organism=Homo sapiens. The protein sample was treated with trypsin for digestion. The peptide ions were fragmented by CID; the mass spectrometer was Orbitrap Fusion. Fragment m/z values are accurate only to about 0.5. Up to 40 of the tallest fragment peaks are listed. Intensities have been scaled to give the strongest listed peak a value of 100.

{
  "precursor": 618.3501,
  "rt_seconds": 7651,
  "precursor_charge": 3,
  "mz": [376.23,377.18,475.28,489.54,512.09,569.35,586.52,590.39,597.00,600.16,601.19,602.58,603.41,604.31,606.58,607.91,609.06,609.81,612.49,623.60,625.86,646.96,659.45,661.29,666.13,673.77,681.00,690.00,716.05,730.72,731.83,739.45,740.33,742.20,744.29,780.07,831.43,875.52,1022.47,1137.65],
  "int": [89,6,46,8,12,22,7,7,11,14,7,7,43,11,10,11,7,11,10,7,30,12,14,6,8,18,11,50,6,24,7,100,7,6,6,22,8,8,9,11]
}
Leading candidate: VHINPNSLFDIQVK[TMT6plex]
Estimated confidence: 99%
Alternative assignments: nothing close
Calculated monoisotopic mass: 1852.0410 Da
Precursor error: -6.7 ppm
Share of listed intensity explained: 68%
Bond coverage: 7 of 13
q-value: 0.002
From protein: Glycogen phosphorylase, muscle form (PYGM, P11217)
Residues: 556-569
Measured neutral mass: 1852.028 Da
Order not shown by the fragments: V1-P5, N6-L8
Ions assigned: 376.23 -> y1, 475.28 -> y2, 603.41 -> y3, 831.43 -> y5, 646.96 -> y9 2+, 875.52 -> b8, 1022.47 -> b9, 512.09 -> b9 2+, 1137.65 -> b10, 569.35 -> b10 2+, 625.86 -> b11 2+, 690.00 -> b12 2+, 739.45 -> b13 2+, 744.29 -> b7-H2O, 681.00 -> b12-H2O 2+, 612.49 -> precursor-H2O 3+, 377.18 -> y1 13C, 604.31 -> y3 13C